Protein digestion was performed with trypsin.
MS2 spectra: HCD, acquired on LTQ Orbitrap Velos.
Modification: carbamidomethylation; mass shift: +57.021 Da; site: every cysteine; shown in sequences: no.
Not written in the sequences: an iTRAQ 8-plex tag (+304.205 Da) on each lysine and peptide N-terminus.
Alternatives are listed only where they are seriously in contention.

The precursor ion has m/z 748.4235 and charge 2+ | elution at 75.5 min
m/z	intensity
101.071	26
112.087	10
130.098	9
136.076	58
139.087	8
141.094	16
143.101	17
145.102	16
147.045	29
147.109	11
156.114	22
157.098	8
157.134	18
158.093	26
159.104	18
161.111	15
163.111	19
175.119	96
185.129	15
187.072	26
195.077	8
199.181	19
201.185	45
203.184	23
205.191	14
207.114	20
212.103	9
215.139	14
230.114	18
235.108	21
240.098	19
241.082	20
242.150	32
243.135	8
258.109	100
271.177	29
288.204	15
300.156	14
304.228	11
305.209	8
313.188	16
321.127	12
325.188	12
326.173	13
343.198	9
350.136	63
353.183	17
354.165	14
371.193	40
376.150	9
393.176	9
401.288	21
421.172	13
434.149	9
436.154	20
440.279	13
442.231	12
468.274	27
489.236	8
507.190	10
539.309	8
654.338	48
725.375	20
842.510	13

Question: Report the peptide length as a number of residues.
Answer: A total of 10 residues.

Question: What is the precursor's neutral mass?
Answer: Take the m/z, subtract 1.00728, multiply what remains by 2, and you get 1494.832 Da.

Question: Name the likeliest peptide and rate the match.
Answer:
1. YADALQEIIR, 0.99

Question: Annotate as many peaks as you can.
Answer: imm. Q at 101.071, imm. R-NH3 at 112.087, imm. Y at 136.076, y1-NH3 at 158.093, y1 at 175.119, internal ADA at 258.109, y2-NH3 at 271.177, y2 at 288.204, internal DAL at 300.156, whole tag at 305.209, internal ALQ at 313.188, internal LQE-H2O at 353.183, internal LQE at 371.193, y3 at 401.288, a1 at 440.279, internal ALQE at 442.231, b1 at 468.274, b2 at 539.309, b3 at 654.338, b4 at 725.375, y7 at 842.510